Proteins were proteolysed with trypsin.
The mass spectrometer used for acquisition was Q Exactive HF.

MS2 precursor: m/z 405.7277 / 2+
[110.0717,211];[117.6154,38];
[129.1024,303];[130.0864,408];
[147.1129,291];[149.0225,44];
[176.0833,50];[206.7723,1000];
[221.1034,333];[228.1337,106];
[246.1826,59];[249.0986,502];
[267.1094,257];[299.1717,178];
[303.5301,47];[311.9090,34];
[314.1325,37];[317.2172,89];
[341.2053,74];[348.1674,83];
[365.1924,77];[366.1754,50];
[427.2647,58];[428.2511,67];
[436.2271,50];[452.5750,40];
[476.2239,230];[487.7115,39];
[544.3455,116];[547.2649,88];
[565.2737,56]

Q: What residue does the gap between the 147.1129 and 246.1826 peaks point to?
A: It works out to 99.0697, which fits valine (V) (residue mass 99.0684).

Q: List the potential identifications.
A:
* EHVQAVK: 99%

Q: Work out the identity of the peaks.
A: 147.11 y1 | 246.18 y2 | 317.22 y3 | 544.35 y5 | 341.21 y6^2 | 267.11 b2 | 366.18 b3 | 565.27 b5 | 129.10 y1-H2O | 130.09 y1-NH3 | 427.26 y4-H2O | 428.25 y4-NH3 | 249.10 b2-H2O | 348.17 b3-H2O | 476.22 b4-H2O | 547.26 b5-H2O | 228.13 internal VQ | 299.17 internal VQA | 365.19 internal HVQ | 436.23 internal HVQA | 110.07 imm H

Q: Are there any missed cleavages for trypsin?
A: The peptide contains none.

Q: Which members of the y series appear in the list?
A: y1, y2, y3, y5 and y6.

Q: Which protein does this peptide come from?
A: DNA-directed RNA polymerase subunit beta (PF1564, Q8U0M3), residues 589 to 595.